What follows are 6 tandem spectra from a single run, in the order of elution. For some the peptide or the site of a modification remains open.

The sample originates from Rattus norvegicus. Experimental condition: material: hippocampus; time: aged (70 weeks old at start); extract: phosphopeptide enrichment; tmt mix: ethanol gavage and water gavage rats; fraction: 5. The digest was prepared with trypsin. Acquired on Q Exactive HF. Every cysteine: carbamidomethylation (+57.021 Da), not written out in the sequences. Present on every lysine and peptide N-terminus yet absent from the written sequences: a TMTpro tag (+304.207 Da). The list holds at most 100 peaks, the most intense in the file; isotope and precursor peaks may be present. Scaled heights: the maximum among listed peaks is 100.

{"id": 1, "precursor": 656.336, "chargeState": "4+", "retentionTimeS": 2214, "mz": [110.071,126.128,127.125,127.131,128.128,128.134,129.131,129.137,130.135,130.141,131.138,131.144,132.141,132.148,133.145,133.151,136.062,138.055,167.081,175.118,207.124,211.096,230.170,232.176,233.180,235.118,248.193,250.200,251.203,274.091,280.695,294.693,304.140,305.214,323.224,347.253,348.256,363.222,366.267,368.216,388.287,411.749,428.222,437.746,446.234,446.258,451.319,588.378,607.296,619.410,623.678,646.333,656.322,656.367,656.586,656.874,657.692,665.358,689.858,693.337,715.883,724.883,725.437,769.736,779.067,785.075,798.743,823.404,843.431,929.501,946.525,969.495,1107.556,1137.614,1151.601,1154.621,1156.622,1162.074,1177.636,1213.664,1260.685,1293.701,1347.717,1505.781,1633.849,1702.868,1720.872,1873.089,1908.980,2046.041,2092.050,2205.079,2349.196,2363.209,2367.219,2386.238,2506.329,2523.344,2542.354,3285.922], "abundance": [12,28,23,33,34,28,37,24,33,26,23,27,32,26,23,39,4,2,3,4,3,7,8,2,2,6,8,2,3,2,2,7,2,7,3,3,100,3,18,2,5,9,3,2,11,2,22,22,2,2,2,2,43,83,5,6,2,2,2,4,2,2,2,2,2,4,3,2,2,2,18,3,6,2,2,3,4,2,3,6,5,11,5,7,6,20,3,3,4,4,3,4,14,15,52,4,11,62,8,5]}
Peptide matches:
1. VRPSSDLSNSTGQS[Phospho]PHHK (prob. 99%)
Labelled peaks: 110.07 H immonium, 126.13 reporter ion, 127.13 reporter ion, 127.13 reporter ion, 128.13 reporter ion, 128.13 reporter ion, 129.13 reporter ion, 129.14 reporter ion, 130.14 reporter ion, 130.14 reporter ion, 131.14 reporter ion, 131.14 reporter ion, 132.14 reporter ion, 132.15 reporter ion, 133.15 reporter ion, 133.15 reporter ion, 280.70 b2^2, 294.69 y2^2, 305.21 intact tag, 363.22 y3^2, 411.75 y4^2, 428.22 int(RPSS), 446.26 y5-H3PO4^2, 451.32 y1, 588.38 y2, 665.36 b10-H2O^2, 689.86 y10-H3PO4^2, 715.88 b11-H2O^2, 724.88 b11^2, 725.44 y3, 929.50 b6-NH3, 946.53 b6, 1177.64 y8-H3PO4, 1260.69 b9, 1347.72 b10, 1505.78 b12, 1633.85 b13, 1702.87 b14-H3PO4

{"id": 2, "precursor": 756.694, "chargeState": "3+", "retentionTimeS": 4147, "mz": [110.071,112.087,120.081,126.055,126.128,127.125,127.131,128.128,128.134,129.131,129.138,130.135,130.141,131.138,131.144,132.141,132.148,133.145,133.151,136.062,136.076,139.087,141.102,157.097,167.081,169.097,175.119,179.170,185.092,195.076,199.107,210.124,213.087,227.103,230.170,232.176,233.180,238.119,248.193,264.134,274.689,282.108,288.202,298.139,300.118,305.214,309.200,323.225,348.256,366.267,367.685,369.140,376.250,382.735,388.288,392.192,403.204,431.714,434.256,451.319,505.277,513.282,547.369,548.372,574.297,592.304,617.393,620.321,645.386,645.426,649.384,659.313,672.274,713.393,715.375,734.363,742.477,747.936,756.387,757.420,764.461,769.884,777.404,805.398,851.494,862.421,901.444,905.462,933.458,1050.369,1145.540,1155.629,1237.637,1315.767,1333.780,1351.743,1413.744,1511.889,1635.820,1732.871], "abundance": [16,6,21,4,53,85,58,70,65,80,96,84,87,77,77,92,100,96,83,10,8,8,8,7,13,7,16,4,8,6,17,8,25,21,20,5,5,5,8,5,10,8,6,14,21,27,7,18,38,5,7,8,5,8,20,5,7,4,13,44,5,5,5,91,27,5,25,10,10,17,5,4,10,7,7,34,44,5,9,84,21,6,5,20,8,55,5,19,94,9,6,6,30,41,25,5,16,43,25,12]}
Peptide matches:
1. EGEGGAGAPDSSSFS[Phospho]PK (prob. 99%)
Labelled peaks: 120.08 F immonium, 126.13 reporter ion, 127.13 reporter ion, 127.13 reporter ion, 128.13 reporter ion, 128.13 reporter ion, 129.13 reporter ion, 129.14 reporter ion, 130.14 reporter ion, 130.14 reporter ion, 131.14 reporter ion, 131.14 reporter ion, 132.14 reporter ion, 132.15 reporter ion, 133.15 reporter ion, 133.15 reporter ion, 274.69 y2^2, 282.11 int(PDS-H2O), 300.12 int(PDS), 305.21 intact tag, 309.20 y3-H3PO4^2, 382.74 y4-H3PO4^2, 434.26 b1, 451.32 y1, 513.28 y7-H3PO4^2, 548.37 y2, 617.39 y3-H3PO4, 620.32 b3, 715.38 y3, 734.36 b5, 764.46 y4-H3PO4, 777.40 a6, 805.40 b6, 851.49 y5-H3PO4, 862.42 b7, 905.46 a8, 933.46 b8, 1145.54 b10, 1237.64 y9-H3PO4

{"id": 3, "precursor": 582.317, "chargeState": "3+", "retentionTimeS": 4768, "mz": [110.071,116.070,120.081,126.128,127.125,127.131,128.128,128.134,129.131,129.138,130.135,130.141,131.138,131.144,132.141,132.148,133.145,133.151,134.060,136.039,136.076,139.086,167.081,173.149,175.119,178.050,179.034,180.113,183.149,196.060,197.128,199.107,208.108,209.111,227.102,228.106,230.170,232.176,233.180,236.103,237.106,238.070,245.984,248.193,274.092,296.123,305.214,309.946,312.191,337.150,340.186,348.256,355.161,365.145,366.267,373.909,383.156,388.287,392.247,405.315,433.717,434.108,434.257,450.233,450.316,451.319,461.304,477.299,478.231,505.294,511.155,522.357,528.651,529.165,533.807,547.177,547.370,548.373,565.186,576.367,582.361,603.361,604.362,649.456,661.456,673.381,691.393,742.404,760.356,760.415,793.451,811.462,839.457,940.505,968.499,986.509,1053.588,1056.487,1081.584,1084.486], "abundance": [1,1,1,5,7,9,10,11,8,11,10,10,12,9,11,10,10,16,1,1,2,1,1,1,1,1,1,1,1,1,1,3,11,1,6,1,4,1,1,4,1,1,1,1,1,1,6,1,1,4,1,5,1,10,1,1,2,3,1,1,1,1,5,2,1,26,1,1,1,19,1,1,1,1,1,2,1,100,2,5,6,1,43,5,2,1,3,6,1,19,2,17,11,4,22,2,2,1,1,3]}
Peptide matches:
1. EAVSS[Phospho]PEIPK (prob. 99%)
Labelled peaks: 126.13 reporter ion, 127.13 reporter ion, 127.13 reporter ion, 128.13 reporter ion, 128.13 reporter ion, 129.13 reporter ion, 129.14 reporter ion, 130.14 reporter ion, 130.14 reporter ion, 131.14 reporter ion, 131.14 reporter ion, 132.14 reporter ion, 132.15 reporter ion, 133.15 reporter ion, 133.15 reporter ion, 199.11 int(PE-CO), 227.10 int(PE), 228.11 int(PE) isotope, 305.21 intact tag, 340.19 int(PEI), 434.26 b1, 451.32 y1, 477.30 a2, 505.29 b2, 548.37 y2, 576.37 a3, 604.36 b3, 661.46 y3, 673.38 b4-H2O, 691.39 b4, 760.42 b5-H3PO4, 986.51 b7-H3PO4, 1056.49 a7, 1084.49 b7

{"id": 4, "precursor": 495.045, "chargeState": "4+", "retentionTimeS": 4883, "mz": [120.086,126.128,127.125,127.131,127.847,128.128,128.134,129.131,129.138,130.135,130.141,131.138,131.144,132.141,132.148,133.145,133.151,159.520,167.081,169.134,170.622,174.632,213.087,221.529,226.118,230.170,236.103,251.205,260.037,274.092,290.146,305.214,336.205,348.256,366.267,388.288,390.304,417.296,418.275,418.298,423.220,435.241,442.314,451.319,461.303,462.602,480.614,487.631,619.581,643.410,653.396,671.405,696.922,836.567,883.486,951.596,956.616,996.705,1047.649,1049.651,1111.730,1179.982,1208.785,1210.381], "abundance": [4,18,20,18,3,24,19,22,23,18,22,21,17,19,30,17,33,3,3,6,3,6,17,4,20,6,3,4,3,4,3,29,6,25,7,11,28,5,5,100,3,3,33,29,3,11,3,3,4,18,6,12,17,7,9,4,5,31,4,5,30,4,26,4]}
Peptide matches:
1. IPSS[Phospho]PDLKK (prob. 80%)
2. IPS[Phospho]SPDLKK (prob. 20%)
These differ only in where the modification sits.
Labelled peaks under the best match: 126.13 reporter ion, 127.13 reporter ion, 127.13 reporter ion, 128.13 reporter ion, 128.13 reporter ion, 129.13 reporter ion, 129.14 reporter ion, 130.14 reporter ion, 130.14 reporter ion, 131.14 reporter ion, 131.14 reporter ion, 132.14 reporter ion, 132.15 reporter ion, 133.15 reporter ion, 133.15 reporter ion, 213.09 int(PD), 305.21 intact tag, 390.30 a1, 418.30 b1, 442.31 y2^2, 451.32 y1, 671.41 b4-H3PO4, 883.49 b6-H3PO4, 996.71 y3, 1111.73 y4, 1208.79 y5

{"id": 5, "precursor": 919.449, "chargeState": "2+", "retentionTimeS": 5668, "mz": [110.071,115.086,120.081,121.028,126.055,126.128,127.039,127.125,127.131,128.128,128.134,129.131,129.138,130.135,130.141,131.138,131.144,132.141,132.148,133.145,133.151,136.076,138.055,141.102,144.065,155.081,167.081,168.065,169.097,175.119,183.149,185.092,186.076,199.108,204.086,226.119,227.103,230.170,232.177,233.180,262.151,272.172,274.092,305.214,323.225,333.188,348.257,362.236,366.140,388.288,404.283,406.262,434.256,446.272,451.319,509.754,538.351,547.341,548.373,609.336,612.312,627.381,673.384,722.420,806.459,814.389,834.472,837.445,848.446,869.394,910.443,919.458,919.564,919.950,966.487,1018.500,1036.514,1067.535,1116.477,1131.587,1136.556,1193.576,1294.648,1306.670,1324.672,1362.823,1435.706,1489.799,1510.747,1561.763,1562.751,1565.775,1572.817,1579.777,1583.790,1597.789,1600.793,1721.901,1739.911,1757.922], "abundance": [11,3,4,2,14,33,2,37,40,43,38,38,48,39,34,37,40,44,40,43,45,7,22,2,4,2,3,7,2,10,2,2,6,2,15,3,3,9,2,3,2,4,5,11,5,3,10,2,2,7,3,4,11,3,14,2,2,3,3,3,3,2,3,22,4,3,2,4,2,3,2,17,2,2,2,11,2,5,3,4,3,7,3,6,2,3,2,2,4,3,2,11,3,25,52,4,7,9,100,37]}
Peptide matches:
1. ELGS[Phospho]TEDIYLASR (prob. 98%)
Labelled peaks: 126.13 reporter ion, 127.13 reporter ion, 127.13 reporter ion, 128.13 reporter ion, 128.13 reporter ion, 129.13 reporter ion, 129.14 reporter ion, 130.14 reporter ion, 130.14 reporter ion, 131.14 reporter ion, 131.14 reporter ion, 132.14 reporter ion, 132.15 reporter ion, 133.15 reporter ion, 133.15 reporter ion, 136.08 Y immonium, 175.12 y1, 262.15 y2, 305.21 intact tag, 333.19 y3, 406.26 a1, 434.26 b1, 446.27 y4, 547.34 b2, 609.34 y5, 673.38 b4-H3PO4, 722.42 y6, 837.45 y7, 910.44 parent-H2O^2, 966.49 y8, 1018.50 b7-H3PO4, 1067.54 y9, 1116.48 b7, 1131.59 b8-H3PO4, 1136.56 y10-H3PO4, 1193.58 y11-H3PO4, 1294.65 b9-H3PO4, 1306.67 y12-H3PO4

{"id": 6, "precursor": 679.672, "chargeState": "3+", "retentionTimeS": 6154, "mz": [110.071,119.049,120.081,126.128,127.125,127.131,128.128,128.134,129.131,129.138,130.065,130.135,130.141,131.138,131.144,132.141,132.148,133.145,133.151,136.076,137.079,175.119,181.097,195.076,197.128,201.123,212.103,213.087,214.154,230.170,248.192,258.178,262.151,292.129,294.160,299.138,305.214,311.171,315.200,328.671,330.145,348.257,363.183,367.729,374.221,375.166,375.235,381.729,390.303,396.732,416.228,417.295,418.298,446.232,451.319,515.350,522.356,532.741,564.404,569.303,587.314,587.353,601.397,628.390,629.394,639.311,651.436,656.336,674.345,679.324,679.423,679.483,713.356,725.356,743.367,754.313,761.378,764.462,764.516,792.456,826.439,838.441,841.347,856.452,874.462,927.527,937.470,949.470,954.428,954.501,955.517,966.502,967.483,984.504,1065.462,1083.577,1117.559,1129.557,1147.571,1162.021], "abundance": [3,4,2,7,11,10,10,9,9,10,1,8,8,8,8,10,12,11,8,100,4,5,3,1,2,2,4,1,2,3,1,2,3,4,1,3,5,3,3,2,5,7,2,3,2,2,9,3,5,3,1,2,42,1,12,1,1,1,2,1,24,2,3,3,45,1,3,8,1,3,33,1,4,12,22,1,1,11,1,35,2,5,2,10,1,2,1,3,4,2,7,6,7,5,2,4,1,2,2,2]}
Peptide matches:
1. LPNYYQLSS[Phospho]PDLSR (prob. 98%)
Labelled peaks: 126.13 reporter ion, 127.13 reporter ion, 127.13 reporter ion, 128.13 reporter ion, 128.13 reporter ion, 129.13 reporter ion, 129.14 reporter ion, 130.14 reporter ion, 130.14 reporter ion, 131.14 reporter ion, 131.14 reporter ion, 132.14 reporter ion, 132.15 reporter ion, 133.15 reporter ion, 133.15 reporter ion, 136.08 Y immonium, 137.08 Y immonium isotope, 175.12 y1, 201.12 int(LS), 212.10 int(PN), 213.09 int(PD), 262.15 y2, 292.13 int(YQ), 294.16 y5^2, 305.21 intact tag, 328.67 y6-H3PO4^2, 375.17 int(PNY), 375.24 y3, 390.30 a1, 418.30 b1, 515.35 b2, 532.74 y9-H2O^2, 569.30 y5-H2O, 587.31 y5, 601.40 a3, 629.39 b3, 656.34 y6-H3PO4, 743.37 y7-H3PO4, 754.31 y6, 764.46 a4, 792.46 b4, 841.35 y7, 856.45 y8-H3PO4, 927.53 a5, 954.43 y8, 955.52 b5, 984.50 y9-H3PO4, 1065.46 y9-NH3, 1083.58 b6, 1147.57 y10-H3PO4